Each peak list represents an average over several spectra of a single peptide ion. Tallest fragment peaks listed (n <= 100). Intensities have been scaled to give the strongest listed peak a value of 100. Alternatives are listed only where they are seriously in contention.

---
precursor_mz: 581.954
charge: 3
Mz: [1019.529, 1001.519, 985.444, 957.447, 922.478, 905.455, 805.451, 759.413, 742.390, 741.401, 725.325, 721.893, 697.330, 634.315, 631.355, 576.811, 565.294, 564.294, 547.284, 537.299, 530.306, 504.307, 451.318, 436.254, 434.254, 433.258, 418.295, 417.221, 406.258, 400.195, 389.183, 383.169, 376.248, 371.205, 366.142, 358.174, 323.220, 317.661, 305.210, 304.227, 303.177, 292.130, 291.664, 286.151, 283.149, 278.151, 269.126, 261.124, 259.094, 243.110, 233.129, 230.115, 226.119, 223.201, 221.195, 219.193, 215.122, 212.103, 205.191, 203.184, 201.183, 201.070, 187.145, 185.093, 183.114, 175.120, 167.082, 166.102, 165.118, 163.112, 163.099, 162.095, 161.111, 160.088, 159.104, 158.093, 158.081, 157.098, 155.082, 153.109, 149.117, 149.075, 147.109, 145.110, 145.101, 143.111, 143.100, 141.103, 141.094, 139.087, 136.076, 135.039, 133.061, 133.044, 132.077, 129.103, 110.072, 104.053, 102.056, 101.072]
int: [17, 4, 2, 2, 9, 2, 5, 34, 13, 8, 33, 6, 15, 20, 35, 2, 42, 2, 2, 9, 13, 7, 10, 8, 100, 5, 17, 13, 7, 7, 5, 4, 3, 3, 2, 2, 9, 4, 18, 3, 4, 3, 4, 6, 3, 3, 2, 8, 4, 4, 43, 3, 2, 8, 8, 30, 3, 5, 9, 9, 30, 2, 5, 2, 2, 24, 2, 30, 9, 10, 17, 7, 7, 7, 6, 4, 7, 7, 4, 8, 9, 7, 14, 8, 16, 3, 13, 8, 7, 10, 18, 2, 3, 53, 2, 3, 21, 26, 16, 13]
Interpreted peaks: b1 at 434.254 | C(cam) immonium at 133.044 | internal-PY-CO at 233.129 | b2 at 565.294 | y5 at 631.355 | y6 at 759.413 | b3 at 725.325 | M immonium at 104.053 | y1 at 175.120 | Y immonium at 136.076 | cleaved tag at 305.210 | y8 at 1019.529 | E immonium at 102.056 | a3 at 697.330 | y4 at 530.306 | y6-NH3 at 742.390 | y3 at 417.221 | Q immonium at 101.072 | y7 at 922.478 | a2 at 537.299 | internal-PY at 261.124 | y6-H2O at 741.401 | y3-NH3 at 400.195 | a1 at 406.258 | y2-NH3 at 286.151 | internal-QT-H2O at 212.103 | internal-PYQ at 389.183 | y2 at 303.177 | y1-NH3 at 158.093 | internal-NQ at 243.110 | y8-H2O at 1001.519 | y6-H2O²⁺ at 371.205 | internal-QT at 230.115 | internal-YQ at 292.130 | y7-NH3 at 905.455 | b5 at 985.444 | b2-H2O at 547.284 | a5 at 957.447
Best match: [iTRAQ8plex]-EMC[Carbamidomethyl]PYQTLNQR (confident)
Modified residues: an iTRAQ 8-plex tag on the N-terminus and carbamidomethylation on C3; Chemical formula: C66[13C]7H118N21[15N]O23S2; Explained intensity: 56%; Protein's organism: Escherichia coli; Stretches of unproven order: none

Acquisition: Sample from Escherichia coli. These are HCD spectra.